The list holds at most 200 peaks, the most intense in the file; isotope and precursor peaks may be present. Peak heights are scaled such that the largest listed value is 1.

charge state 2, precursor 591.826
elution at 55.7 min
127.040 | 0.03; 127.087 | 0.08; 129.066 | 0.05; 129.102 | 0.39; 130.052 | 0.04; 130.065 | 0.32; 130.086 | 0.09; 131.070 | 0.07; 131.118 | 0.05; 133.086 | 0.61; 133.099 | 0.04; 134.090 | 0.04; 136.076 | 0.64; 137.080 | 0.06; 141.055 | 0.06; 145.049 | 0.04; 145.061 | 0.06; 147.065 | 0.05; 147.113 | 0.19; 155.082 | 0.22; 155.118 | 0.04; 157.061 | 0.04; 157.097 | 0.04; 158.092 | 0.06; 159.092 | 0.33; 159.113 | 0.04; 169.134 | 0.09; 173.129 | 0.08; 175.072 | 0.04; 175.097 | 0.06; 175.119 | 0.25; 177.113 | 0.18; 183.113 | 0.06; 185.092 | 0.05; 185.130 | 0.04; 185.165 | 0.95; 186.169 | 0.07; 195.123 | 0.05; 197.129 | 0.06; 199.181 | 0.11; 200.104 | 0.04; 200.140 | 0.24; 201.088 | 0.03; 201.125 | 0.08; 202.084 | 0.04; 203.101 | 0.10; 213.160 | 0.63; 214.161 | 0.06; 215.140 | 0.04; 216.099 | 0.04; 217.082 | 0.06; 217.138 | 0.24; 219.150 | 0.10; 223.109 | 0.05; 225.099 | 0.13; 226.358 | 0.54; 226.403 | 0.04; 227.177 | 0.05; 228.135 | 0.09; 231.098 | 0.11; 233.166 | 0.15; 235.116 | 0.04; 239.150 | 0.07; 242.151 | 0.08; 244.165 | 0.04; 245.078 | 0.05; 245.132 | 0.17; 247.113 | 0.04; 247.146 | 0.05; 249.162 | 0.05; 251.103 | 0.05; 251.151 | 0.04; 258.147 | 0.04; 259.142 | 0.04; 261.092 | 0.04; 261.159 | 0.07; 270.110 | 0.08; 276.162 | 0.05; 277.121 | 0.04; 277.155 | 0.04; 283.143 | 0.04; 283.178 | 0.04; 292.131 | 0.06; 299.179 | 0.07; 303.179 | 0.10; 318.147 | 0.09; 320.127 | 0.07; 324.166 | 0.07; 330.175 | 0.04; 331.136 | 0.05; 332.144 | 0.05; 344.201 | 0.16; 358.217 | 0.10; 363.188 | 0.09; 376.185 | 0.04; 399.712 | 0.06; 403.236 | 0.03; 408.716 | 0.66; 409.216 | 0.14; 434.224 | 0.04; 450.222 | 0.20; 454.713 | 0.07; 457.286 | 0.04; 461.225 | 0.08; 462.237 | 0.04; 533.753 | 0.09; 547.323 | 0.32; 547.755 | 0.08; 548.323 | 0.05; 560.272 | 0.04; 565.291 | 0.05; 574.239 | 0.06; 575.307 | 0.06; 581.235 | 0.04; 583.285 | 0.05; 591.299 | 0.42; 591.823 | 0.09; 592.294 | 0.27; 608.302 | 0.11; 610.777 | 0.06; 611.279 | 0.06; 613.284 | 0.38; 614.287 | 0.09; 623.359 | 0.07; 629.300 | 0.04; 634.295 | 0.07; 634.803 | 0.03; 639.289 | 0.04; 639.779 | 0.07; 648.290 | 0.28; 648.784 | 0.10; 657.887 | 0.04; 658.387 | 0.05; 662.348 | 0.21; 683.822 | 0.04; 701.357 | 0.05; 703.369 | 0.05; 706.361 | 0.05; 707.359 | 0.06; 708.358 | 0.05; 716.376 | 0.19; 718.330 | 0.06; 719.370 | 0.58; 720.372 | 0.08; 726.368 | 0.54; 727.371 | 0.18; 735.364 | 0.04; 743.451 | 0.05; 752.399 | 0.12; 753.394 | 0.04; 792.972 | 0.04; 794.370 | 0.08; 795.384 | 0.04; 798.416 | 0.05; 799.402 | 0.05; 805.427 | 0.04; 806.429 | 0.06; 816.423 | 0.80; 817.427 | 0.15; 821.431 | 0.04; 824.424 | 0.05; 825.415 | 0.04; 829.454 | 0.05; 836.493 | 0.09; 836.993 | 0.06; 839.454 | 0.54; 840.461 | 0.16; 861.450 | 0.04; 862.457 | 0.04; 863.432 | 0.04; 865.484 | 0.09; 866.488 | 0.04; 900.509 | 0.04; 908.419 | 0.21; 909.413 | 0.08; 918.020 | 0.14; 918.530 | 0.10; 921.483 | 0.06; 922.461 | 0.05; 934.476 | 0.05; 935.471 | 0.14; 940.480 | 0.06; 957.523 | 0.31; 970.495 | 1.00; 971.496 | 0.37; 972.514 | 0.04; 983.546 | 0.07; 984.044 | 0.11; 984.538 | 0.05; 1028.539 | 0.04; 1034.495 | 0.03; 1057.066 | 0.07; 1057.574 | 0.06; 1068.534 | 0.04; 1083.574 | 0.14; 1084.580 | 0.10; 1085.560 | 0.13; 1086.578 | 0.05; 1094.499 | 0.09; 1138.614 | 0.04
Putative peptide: VLMLLYSSEK - 99%
Theoretical neutral mass: 1181.6366 Da
Bond coverage: 8 of 9
Source protein: Prostate tumor-overexpressed gene 1 protein (PTOV1, Q86YD1)
Residues: 363-372
Organism: Homo sapiens
Precursor neutral mass: 1181.637 Da
Residues the ladder does not order: S8-E9
Fragment assignments: 970.495 is y8+, 185.165 is a2+, 136.076 is immonium Y, 213.160 is b2+, 726.368 is y6+, 839.454 is y7+, 129.102 is y1-H2O+, 613.284 is y5+, 971.496 is y8+ isotope, 450.222 is y4+, 147.113 is y1+, 727.371 is y6+ isotope, 840.461 is y7+ isotope, 344.201 is b3+, 1083.574 is y9+, 1084.580 is y9+ isotope, 358.217 is int. LML, 591.823 is precursor++, 130.086 is y1-NH3+, 614.287 is y5+ isotope, 363.188 is y3+, 186.169 is a2+ isotope, 214.161 is b2+ isotope, 137.080 is immonium Y isotope, 457.286 is b4+, 258.147 is y2-H2O+

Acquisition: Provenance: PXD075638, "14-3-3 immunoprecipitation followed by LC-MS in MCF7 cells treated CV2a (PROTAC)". Sample species: Homo sapiens. Recorded for this sample: strain: MCF7; material: cells; extract: pan-14-3-3 immunoprecipitation. Digestion protease: trypsin. Instrument: Orbitrap Exploris 480 (fragmentation by HCD).